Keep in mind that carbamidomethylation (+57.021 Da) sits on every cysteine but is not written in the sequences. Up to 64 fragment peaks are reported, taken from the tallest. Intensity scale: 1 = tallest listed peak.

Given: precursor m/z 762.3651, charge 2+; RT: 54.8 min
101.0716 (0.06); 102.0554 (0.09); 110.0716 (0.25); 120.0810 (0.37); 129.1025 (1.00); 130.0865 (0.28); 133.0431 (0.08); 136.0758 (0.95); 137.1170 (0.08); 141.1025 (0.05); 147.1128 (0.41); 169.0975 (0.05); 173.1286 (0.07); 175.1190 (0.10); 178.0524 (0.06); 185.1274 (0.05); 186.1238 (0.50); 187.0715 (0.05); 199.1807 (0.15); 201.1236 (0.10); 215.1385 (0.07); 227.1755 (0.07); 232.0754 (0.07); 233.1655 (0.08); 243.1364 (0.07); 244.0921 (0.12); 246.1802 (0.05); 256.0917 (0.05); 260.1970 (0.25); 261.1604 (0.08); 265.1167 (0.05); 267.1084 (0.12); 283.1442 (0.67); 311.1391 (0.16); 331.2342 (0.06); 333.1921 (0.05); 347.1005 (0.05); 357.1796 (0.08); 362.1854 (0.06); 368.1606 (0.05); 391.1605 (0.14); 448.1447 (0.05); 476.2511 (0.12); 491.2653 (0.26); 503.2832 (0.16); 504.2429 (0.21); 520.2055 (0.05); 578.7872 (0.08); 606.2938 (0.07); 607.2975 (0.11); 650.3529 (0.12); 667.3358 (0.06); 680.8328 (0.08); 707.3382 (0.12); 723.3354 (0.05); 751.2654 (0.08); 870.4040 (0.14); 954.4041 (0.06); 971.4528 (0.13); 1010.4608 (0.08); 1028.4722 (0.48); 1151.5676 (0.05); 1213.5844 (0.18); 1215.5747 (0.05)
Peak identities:
immonium F: 120.0810
y1-H2O: 129.1025
y1-NH3: 130.0865
immonium C(cam): 133.0431
immonium Y: 136.0758
y1: 147.1128
internal-AI: 185.1274
internal-GK: 186.1238
internal-CA: 232.0754
y2: 260.1970
internal-TY: 265.1167
a2: 283.1442
b2: 311.1391
y3: 331.2342
internal-FGK: 333.1921
internal-DCA: 347.1005
b3: 368.1606
y4: 491.2653
y10^2: 578.7872
y5: 606.2938
y11^2: 607.2975
y12^2: 680.8328
y6: 707.3382
y7: 870.4040
y8: 971.4528
y9-H2O: 1010.4608
y9: 1028.4722
y11: 1213.5844
Ranked matches:
  YFGKGTYTDCAIK, probability 99%
PTMs: only the fixed ones
Precursor mass error: +2.0 ppm
Explained intensity: 68%
From protein: Collagen alpha-1(VI) chain (COL6A1, P12109)
Residues the ladder does not order: none

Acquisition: Species: Homo sapiens. Conditions of this sample: material: breast tumour tissue (FFPE) spiked with super-SILAC mix. The proteins were cleaved with trypsin. Fragmentation: HCD.